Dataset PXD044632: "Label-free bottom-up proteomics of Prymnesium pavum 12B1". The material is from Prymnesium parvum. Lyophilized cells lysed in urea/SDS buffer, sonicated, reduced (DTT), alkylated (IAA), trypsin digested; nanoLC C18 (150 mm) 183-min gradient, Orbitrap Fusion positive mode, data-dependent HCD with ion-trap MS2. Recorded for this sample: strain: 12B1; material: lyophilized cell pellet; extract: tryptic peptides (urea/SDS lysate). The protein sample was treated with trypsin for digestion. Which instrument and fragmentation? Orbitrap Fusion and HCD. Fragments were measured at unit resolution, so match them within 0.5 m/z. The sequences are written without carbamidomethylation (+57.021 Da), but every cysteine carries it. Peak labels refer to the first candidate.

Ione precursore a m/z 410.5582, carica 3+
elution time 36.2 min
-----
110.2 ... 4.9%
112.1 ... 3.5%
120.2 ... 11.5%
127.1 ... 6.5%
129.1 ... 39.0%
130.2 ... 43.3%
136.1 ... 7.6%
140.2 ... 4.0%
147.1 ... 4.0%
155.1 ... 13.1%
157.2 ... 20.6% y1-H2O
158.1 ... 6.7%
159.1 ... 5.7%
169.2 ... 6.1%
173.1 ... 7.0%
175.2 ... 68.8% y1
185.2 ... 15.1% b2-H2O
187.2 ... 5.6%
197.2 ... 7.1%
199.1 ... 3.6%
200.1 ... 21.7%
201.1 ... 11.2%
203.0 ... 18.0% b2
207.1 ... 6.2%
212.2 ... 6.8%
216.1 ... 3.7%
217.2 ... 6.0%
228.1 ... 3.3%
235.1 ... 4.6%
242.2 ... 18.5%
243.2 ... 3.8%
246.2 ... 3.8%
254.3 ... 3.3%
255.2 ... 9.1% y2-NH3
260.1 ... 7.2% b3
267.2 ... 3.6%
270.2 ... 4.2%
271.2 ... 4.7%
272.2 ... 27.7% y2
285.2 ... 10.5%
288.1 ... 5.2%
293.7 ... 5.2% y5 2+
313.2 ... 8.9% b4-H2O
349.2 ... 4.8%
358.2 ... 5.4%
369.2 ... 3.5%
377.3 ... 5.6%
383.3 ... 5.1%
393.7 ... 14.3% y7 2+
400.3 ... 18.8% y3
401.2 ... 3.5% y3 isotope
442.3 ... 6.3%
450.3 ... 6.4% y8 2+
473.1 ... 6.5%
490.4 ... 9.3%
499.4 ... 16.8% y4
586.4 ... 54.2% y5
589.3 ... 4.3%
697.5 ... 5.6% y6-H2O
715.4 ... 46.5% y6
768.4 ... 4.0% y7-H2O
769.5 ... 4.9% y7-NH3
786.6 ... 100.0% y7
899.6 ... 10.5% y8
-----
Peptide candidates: {"MAGAIAESVKPR": "99%"}
Modifications: none | Elemental formula: C52H92N16O16S | Precursor mass error: -5.7 ppm | Cleavages seen: 10 of 11 | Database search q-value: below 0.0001 | Source protein: Chalcone isomerase domain-containing protein (AB1Y20_022350, A0AB34JJA0) | Position in protein: 104-115 | Measured neutral mass: 1228.653 Da | Stretches of unproven order: M1-A2